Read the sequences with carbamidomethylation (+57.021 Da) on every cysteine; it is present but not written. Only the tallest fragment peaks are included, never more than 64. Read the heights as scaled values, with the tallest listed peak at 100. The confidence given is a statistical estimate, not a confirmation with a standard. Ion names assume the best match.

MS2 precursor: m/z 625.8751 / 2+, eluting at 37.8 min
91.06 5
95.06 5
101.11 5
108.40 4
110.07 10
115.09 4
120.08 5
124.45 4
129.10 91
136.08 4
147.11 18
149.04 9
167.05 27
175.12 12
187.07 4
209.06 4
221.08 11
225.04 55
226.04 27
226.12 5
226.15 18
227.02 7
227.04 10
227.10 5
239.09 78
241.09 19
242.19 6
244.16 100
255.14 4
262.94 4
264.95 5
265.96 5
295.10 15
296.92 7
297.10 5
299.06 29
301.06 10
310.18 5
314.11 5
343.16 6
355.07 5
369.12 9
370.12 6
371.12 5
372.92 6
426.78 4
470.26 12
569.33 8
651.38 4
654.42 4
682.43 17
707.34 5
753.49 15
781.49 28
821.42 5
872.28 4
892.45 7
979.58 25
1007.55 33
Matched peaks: 101.11: immonium K, 129.10: y1-H2O, 147.11: y1, 226.15: y2-H2O, 244.16: y2, 470.26: y4, 569.33: b5, 654.42: a6, 682.43: b6, 753.49: a7, 781.49: b7
Peptide: RLEAVIVPEPK
Probability: 98%
Also possible: none
Share of listed intensity explained: 37% | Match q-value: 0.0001 | From protein: Uncharacterized protein (NITMOv2_1458, A0A0K2GAB3) | Location: 255-265 | Measured neutral mass: 1249.736 Da

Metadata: The sample derives from Nitrospira moscoviensis. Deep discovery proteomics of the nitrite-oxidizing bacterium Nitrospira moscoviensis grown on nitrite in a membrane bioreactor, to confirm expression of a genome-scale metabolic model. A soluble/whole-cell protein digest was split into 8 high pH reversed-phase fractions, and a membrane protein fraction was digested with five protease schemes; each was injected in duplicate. Recorded for this sample: run type: fraction series; strain: M-1; genome: NZ_CP011801.1; material: cells; medium: NOB mineral salts medium with nitrite; setting: membrane bioreactor, steady state; extract: soluble protein fraction, high pH reversed-phase fractionated; fraction: high pH fraction 4. Enzymatic digestion was performed using trypsin. These spectra were measured on Q Exactive.